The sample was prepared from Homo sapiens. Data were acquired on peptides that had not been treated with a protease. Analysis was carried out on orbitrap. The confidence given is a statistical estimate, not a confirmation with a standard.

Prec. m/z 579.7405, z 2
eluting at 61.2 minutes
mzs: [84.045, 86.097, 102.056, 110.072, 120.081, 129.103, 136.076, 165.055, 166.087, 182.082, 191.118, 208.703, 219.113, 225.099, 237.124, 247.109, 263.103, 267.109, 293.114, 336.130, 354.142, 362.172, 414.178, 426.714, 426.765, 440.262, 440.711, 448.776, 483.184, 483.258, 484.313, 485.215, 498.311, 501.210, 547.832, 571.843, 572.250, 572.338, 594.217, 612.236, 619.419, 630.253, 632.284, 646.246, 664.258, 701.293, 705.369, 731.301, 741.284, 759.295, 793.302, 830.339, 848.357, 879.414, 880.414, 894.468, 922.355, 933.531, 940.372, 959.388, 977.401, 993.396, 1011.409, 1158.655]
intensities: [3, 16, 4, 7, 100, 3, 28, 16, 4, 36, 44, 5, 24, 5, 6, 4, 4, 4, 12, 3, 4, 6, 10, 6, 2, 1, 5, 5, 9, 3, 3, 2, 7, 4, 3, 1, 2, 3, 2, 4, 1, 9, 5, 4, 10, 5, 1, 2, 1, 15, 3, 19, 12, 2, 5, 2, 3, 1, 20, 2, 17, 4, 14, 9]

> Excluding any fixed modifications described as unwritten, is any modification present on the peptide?
No.

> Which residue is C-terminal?
Y, tyrosine.

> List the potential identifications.
FAFEHSEEY
Confidence: 0.99

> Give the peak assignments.
84.045  immonium E-H2O
102.056  immonium E
110.072  immonium H
120.081  immonium F
136.076  immonium Y
182.082  y1
191.118  a2
219.113  b2
225.099  internal HS
267.109  internal EH
293.114  y2-H2O
336.130  internal EHS-H2O
354.142  internal EHS
414.178  internal FEH
483.184  internal EHSE
485.215  internal AFEH
501.210  internal FEHS
632.284  b5
646.246  y5-H2O
664.258  y5
793.302  y6
848.357  b7
922.355  y7-H2O
940.372  y7
959.388  b8-H2O
977.401  b8
993.396  y8-H2O
1011.409  y8